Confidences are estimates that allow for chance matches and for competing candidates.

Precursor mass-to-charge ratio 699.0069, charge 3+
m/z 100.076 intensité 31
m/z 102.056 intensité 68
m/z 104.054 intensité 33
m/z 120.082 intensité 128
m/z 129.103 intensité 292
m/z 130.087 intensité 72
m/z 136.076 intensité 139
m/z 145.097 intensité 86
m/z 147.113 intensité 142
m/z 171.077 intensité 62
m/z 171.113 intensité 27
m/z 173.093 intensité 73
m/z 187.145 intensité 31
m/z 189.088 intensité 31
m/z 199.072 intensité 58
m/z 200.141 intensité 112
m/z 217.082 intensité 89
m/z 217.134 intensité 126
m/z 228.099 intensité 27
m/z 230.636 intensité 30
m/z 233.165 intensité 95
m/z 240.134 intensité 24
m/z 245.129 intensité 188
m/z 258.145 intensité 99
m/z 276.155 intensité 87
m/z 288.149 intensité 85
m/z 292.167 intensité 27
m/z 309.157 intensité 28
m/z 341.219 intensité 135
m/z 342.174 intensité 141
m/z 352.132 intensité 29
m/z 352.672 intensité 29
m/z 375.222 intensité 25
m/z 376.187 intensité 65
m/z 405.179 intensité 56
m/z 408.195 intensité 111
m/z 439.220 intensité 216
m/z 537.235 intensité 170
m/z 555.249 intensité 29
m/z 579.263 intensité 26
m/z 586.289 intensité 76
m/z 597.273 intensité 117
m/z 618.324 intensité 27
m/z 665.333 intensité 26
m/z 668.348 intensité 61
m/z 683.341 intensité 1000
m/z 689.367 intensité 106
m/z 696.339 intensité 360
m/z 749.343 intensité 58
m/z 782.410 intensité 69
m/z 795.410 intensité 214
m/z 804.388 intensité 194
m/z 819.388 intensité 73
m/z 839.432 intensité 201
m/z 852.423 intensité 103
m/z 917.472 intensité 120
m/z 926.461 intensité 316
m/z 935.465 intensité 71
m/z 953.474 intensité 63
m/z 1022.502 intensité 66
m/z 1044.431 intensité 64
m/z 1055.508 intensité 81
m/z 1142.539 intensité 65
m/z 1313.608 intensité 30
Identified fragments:
147.113: y_1 +K
276.155: y_2 +E
439.220: y_3 +Y
586.289: y_4 +F
683.341: y_5 +P
342.174: y_5²⁺
782.410: y_6 +V
839.432: y_7 +G
926.461: y_8 +S
1055.508: y_9 +E
1142.539: y_10 +S
292.167: b_2 +KY
597.273: b_5 +SSM
696.339: b_6 +V
795.410: b_7 +V
852.423: b_8 +G
953.474: b_9 +T
1313.608: b_13
129.103: y_1-H2O
130.087: y_1-NH3
258.145: y_2-H2O
665.333: y_5-H2O
579.263: b_5-H2O
935.465: b_9-H2O
1022.502: b_10-H2O
668.348: a_6
171.077: TS-H2O internal
189.088: TS internal
199.072: SE-H2O internal
217.082: SE internal
217.134: PF-CO internal
245.129: PF internal
405.179: SSMV internal
408.195: PFY internal
537.235: PFYE internal
102.056: immonium E
104.054: immonium M
120.082: immonium F
136.076: immonium Y
Likeliest peptide: KYSSMVVGTSESGVPFYEK
Match probability: 0.99
Mods: none
Theoretical neutral mass: 2093.9980 Da
Precursor error: +0.4 ppm
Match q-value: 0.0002
Organism: Clostridioides difficile
Observed mass: 2093.999 Da

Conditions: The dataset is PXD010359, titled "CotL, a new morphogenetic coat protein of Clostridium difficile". Source organism: Clostridioides difficile 630. Proteins were digested with trypsin. Tandem mass spectra were obtained on Q Exactive HF by means of HCD fragmentation.